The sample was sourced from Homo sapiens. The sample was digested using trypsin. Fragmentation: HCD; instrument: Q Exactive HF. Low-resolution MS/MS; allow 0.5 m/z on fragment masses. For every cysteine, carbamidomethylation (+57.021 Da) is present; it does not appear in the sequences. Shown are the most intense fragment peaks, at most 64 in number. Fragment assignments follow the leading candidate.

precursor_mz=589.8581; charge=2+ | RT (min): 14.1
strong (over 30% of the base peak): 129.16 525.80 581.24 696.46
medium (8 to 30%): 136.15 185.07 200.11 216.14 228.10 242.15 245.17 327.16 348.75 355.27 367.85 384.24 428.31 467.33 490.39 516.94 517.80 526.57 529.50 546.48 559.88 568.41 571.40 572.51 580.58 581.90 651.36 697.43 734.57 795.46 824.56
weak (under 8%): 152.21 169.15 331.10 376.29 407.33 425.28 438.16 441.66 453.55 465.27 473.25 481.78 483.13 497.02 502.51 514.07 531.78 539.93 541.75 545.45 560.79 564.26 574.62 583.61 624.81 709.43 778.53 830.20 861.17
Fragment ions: 129.16: y1-H2O, 200.11: a2 or y2-H2O, 228.10: b2, 331.10: y3, 384.24: b3, 428.31: y4, 516.94: b9++, 581.24: parent-H2O++, 778.53: y7-NH3, 795.46: y7
First choice: NLRPNRPLAK
Chance of being right: 98%
Monoisotopic mass: 1177.7044 Da; Mass error: -2.3 ppm; Source protein: E3 ubiquitin-protein ligase TRIM11 (TRIM11, Q96F44); Species: Homo sapiens; Measured neutral mass: 1177.702 Da